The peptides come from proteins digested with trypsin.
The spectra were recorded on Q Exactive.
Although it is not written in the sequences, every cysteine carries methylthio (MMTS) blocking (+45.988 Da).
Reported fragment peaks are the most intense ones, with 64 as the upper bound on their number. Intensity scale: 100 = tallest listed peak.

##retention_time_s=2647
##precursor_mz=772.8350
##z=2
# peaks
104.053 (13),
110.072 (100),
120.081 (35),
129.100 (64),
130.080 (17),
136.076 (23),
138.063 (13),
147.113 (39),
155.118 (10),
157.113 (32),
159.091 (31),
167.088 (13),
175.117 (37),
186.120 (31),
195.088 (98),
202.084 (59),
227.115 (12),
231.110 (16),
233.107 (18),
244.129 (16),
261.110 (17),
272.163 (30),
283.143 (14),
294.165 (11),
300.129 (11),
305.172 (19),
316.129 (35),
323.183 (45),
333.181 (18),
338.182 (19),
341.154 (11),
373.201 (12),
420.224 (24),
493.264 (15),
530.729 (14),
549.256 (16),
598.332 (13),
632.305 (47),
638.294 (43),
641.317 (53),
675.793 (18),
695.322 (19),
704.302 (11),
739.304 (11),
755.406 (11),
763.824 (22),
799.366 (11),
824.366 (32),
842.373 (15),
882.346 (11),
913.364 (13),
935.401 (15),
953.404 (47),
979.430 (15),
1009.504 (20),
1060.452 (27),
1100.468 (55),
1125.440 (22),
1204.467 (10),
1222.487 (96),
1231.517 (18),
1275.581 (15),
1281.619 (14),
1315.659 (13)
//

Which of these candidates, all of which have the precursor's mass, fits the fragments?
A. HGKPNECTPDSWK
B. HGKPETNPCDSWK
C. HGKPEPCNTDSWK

HGKPNECTPDSWK, candidate A. Count of matched b and y ions: 11 for A, 8 for B and 8 for C.

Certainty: high
Matched peaks:
  110.072 imm(H)
  195.088 b2
  1222.487 y10
  632.305 y5
  323.183 b3
  147.113 y1
  159.091 imm(W)
  420.224 y3
  763.824 precursor-H2O++
  1125.440 b10
  305.172 b3-H2O
  675.793 y11++
  913.364 b8
  704.302 y12++
  882.346 y7
  1204.467 y10-H2O